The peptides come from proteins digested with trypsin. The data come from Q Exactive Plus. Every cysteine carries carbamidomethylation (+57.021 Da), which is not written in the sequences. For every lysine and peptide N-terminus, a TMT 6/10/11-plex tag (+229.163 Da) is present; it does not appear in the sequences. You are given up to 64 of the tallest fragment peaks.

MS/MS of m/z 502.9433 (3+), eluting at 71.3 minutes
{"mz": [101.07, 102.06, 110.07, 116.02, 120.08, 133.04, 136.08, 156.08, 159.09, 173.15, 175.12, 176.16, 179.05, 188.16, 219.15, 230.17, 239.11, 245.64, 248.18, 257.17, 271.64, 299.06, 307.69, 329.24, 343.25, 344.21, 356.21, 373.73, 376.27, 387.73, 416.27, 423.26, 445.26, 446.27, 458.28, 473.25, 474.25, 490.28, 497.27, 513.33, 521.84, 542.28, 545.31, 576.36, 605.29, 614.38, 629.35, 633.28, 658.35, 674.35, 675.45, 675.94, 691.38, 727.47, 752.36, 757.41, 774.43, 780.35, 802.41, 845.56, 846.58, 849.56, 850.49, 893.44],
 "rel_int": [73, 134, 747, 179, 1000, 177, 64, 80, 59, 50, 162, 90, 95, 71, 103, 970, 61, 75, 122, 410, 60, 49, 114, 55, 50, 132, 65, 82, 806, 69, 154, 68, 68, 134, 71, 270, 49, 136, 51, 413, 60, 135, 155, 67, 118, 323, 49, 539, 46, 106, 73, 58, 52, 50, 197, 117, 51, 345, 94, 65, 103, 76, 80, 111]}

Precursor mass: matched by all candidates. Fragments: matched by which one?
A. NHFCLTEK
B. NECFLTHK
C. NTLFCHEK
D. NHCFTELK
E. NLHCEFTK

Answer: B
Matched b and y fragment ions: 2 for A, 11 for B, 4 for C, 2 for D and 2 for E.

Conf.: high
Fragment ions: imm. F = 120.08, cleaved tag = 230.17, y1 = 376.27, imm. H = 110.07, b3 = 633.28, y2 = 513.33, y2++ = 257.17, b4 = 780.35, y3 = 614.38, b2 = 473.25, a4 = 752.36, imm. C(cam) = 133.04, imm. E = 102.06, b1 = 344.21, a3 = 605.29, y3++ = 307.69, b5 = 893.44, a2 = 445.26, internal TH = 239.11, y4 = 727.47